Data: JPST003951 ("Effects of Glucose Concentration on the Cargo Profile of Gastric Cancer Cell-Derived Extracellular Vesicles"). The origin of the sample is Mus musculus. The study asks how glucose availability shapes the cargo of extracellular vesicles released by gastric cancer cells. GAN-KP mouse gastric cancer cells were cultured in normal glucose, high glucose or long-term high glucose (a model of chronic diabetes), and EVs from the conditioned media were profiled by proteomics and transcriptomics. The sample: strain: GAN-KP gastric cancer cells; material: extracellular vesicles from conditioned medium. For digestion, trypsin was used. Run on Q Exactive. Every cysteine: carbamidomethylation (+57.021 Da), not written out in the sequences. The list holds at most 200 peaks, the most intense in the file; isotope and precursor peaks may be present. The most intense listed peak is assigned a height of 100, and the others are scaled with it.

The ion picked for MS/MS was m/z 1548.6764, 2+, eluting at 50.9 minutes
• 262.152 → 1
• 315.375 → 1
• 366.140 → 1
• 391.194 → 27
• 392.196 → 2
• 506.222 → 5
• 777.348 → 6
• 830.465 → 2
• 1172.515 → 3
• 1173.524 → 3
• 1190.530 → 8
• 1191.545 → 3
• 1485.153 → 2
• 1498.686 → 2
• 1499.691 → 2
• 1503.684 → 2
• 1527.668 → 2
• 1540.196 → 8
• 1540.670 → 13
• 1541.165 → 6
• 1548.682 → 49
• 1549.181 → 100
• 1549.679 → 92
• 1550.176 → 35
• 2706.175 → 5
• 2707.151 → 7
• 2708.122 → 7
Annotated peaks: [(391.194, "y3"), (506.222, "y4"), (777.348, "y6"), (1190.530, "y10"), (2706.175, "b23"), (1172.515, "y10-18"), (1173.524, "y10-17"), (1498.686, "y13-17"), (1548.682, "precursor^2"), (392.196, "y3+i"), (1499.691, "y13-17+i"), (1549.181, "precursor^2+i"), (1549.679, "precursor^2+2i"), (1550.176, "precursor^2+3i")]
First choice: TNTNVNCPIECFMPLDVQADRDDSRE
Match confidence: 60%
Measured neutral mass: 3095.338 Da